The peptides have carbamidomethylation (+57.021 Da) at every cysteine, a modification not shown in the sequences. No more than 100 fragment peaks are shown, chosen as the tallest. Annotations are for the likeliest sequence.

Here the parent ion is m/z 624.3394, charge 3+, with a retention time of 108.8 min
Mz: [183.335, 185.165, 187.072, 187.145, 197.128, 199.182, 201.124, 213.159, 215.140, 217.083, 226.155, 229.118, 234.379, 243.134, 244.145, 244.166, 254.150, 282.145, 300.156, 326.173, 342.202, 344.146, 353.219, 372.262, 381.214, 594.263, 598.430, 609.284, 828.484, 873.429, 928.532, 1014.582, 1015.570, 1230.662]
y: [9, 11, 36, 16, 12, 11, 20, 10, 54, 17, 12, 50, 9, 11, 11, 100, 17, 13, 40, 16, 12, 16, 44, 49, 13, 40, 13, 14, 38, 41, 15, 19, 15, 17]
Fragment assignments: y2 +PK = 244.166, y3 +K = 372.262, y5 +II = 598.430, y7 +DD = 828.484, y9 +SV = 1014.582, y11 +TD = 1230.662, b2 +EG = 187.072, b3 +L = 300.156, y2-H2O = 226.155, b3-H2O = 282.145, b4-H2O = 381.214, int. LV-CO = 185.165, int. LT-CO = 187.145, int. LT-H2O = 197.128, int. VE-CO = 201.124, int. LV = 213.159, int. LT = 215.140, int. TD = 217.083, int. VE = 229.118, int. EL = 243.134, int. LVE = 342.202, int. DDI = 344.146
Likeliest peptide: EGLVELTDSVDDIIKPK
Estimated confidence: near certain
Elemental formula: C82H139N19O30
Share of listed intensity explained: 70%
Cleavages seen: 8 of 16
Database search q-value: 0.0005
Order taken from the database: E1-G2, V4-L6, T7-D8, S9-V10, P16-K17

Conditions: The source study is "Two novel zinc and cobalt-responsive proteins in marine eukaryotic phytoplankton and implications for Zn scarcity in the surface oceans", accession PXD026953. Conditions of this sample: organism: Thalassiosira pseudonana; strain: CCMP1335; material: whole cells; treatment: cobalt added (no zinc); time: log phase; medium: EDTA-buffered trace metal seawater medium. Peptides were generated by digestion with trypsin. Acquisition was done on Q Exactive.